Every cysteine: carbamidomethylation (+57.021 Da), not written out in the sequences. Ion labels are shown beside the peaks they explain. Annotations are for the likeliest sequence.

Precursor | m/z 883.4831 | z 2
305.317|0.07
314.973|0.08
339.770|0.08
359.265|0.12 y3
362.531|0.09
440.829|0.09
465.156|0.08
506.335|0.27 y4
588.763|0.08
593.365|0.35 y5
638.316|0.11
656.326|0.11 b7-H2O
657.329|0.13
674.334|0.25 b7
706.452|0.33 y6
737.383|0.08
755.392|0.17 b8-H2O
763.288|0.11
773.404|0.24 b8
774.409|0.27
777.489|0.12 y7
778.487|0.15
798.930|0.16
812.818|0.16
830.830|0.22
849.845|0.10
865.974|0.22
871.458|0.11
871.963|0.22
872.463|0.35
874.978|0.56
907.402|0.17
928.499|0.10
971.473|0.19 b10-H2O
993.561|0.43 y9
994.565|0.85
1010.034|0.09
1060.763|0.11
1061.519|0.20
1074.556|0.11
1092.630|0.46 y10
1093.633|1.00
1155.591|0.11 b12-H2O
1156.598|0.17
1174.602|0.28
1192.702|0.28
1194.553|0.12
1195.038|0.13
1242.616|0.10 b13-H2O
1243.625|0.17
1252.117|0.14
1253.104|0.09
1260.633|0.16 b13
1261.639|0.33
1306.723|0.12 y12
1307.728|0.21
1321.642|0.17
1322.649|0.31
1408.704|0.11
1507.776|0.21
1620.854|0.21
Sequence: GLTSTDVVDTALSFVIK
Est. probability: 99%
Runners-up: none in contention
Modifications: none
Formula: C79H132N18O27
Calculated monoisotopic mass: 1764.9509 Da
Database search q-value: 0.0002
Protein match: Adenylosuccinate lyase (purB, Q99SX9)
Position in protein: 91-107
Organism: Staphylococcus aureus

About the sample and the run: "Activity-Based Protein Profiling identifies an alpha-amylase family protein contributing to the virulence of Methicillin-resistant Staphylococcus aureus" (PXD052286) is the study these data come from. Organism of origin: Staphylococcus aureus. Activity-based protein profiling was used to find active retaining glycosidases in methicillin-resistant Staphylococcus aureus as possible drug targets. Live USA300 JE2 cells were labelled with a cocktail of three biotinylated glycosidase probes or with DMSO vehicle, in three biological replicates, and the probe-bound proteins were enriched on streptavidin and identified by LC-MS/MS. Candidate enzymes were then tested by CRISPRi silencing for growth, biofilm formation and virulence. Recorded for this sample: strain: USA300 JE2; material: cells; medium: tryptic soy agar with 100 mM MgCl2; time: 24 h growth; extract: streptavidin enrichment of probe-labelled proteins. The proteins underwent trypsin digestion. Which instrument and fragmentation? LTQ Orbitrap and CID.